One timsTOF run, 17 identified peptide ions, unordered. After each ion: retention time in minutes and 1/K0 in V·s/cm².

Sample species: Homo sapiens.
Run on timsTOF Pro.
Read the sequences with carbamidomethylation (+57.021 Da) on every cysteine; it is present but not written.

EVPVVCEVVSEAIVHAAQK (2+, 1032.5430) RT 82.6 min; 1/K0 = 1.290
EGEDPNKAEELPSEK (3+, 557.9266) RT 27.5 min; 1/K0 = 0.815
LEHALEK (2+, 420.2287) RT 7.2 min; 1/K0 = 0.769
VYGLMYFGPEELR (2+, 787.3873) RT 82.0 min; 1/K0 = 1.056
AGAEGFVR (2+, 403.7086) RT 24.8 min; 1/K0 = 0.758
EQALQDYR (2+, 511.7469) RT 26.5 min; 1/K0 = 0.849
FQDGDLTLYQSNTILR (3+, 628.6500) RT 71.1 min; 1/K0 = 0.902
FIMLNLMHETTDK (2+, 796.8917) RT 67.3 min; 1/K0 = 1.086
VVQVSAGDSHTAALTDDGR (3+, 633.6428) RT 35.9 min; 1/K0 = 0.930
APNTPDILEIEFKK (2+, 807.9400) RT 64.1 min; 1/K0 = 1.056
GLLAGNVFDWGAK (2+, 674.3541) RT 81.4 min; 1/K0 = 0.957
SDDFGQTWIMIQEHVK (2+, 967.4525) RT 75.8 min; 1/K0 = 1.182
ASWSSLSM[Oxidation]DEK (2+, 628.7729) RT 37.0 min; 1/K0 = 0.937
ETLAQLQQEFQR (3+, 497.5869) RT 62.0 min; 1/K0 = 0.784
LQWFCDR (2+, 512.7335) RT 50.9 min; 1/K0 = 0.844
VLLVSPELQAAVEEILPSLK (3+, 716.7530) RT 110.0 min; 1/K0 = 1.000
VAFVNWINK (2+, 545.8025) RT 63.8 min; 1/K0 = 0.871